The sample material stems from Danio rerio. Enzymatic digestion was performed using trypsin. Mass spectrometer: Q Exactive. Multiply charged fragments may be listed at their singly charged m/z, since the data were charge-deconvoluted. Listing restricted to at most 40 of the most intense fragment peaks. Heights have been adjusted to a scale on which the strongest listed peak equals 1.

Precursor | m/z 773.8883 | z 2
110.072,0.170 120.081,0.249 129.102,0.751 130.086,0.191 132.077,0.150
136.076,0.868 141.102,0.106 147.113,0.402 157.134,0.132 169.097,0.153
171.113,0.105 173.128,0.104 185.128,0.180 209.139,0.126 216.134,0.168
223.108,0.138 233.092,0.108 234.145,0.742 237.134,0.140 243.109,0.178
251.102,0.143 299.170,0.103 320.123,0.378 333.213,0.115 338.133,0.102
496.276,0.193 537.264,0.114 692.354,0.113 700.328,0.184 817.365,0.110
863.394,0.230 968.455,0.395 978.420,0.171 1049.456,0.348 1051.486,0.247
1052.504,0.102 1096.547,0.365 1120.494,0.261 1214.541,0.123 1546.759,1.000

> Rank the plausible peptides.
YSSLKDELDYVSK 0.99

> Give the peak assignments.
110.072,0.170[unknown] 120.081,0.249[unknown] 129.102,0.751[y1-18] 130.086,0.191[y1-17] 132.077,0.150[unknown]
136.076,0.868[imm Y] 141.102,0.106[unknown] 147.113,0.402[y1] 157.134,0.132[unknown] 169.097,0.153[unknown]
171.113,0.105[unknown] 173.128,0.104[unknown] 185.128,0.180[unknown] 209.139,0.126[unknown] 216.134,0.168[y2-18]
223.108,0.138[a2] 233.092,0.108[b2-18] 234.145,0.742[y2] 237.134,0.140[unknown] 243.109,0.178[unknown]
251.102,0.143[b2] 299.170,0.103[unknown] 320.123,0.378[b3-18] 333.213,0.115[y3] 338.133,0.102[b3]
496.276,0.193[y4] 537.264,0.114[unknown] 692.354,0.113[y12(2+)] 700.328,0.184[unknown] 817.365,0.110[unknown]
863.394,0.230[unknown] 968.455,0.395[y8] 978.420,0.171[unknown] 1049.456,0.348[unknown] 1051.486,0.247[b9]
1052.504,0.102[unknown] 1096.547,0.365[y9] 1120.494,0.261[unknown] 1214.541,0.123[unknown] 1546.759,1.000[precursor]

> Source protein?
Uncharacterized protein isoform X1 (wu:fj22d03, A0A8M9PYS6), residues 247 to 259 (shared; other genes: 1).

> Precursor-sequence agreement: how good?
Taking 773.8854 as the calculated m/z, the error equals +3.7 ppm.

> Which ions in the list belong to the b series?
b2, b3 and b9.

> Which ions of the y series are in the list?
y1, y2, y3, y4, y8, y9 and y12.